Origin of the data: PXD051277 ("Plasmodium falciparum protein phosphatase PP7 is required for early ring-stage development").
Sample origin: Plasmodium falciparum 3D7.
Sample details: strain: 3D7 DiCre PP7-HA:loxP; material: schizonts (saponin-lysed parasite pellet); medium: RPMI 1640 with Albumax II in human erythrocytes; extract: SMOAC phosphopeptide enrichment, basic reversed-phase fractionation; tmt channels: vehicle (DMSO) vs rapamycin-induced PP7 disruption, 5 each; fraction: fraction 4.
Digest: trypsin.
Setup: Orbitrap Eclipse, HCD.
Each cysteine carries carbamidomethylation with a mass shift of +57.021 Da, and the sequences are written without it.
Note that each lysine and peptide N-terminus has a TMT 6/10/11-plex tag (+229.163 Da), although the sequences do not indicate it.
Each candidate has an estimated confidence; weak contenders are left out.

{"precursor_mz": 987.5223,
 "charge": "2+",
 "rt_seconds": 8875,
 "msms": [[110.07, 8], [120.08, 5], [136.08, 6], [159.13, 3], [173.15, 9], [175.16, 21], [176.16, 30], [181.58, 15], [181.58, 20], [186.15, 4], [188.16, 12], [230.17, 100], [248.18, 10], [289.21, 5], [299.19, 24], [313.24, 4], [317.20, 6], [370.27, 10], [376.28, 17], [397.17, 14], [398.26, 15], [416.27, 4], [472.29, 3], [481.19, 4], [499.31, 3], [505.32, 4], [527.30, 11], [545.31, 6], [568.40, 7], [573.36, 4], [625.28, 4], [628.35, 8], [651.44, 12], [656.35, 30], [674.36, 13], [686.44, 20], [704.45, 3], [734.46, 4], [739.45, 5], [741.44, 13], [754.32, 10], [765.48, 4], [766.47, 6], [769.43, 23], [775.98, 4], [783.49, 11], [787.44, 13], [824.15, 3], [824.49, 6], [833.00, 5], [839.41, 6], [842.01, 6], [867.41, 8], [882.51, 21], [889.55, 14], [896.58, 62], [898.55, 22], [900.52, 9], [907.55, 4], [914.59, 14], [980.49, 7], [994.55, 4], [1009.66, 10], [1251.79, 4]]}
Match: S(+79.97)VEEIIPIKT(+79.97)NI
Certainty: 99%
Other possibilities: -
Mods: phosphorylation on S1 and phosphorylation on T10 | Calculated monoisotopic mass: 1973.0293 Da | Intensity explained: 47% | Cleavages seen: 5 of 11 | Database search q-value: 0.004 | From protein: Palmitoyltransferase (PF3D7_0528400, Q8I3I3) | Protein positions: 395-406 | Observed mass: 1973.030 Da
Interpreted peaks:
whole tag	230.17
y6-H3PO4	896.58
b4-H3PO4	656.35
b5-H3PO4	769.43
b6-H3PO4	882.51
y4-H3PO4	686.44
b2-H3PO4	398.26
b1	397.17
b3-H3PO4	527.30
b4	754.32
y7-H3PO4	1009.66
b5	867.41
int. PIK	568.40
b6	980.49
a5	839.41
y7-H2O++	545.31
y6	994.55
b3	625.28
y9-H3PO4	1251.79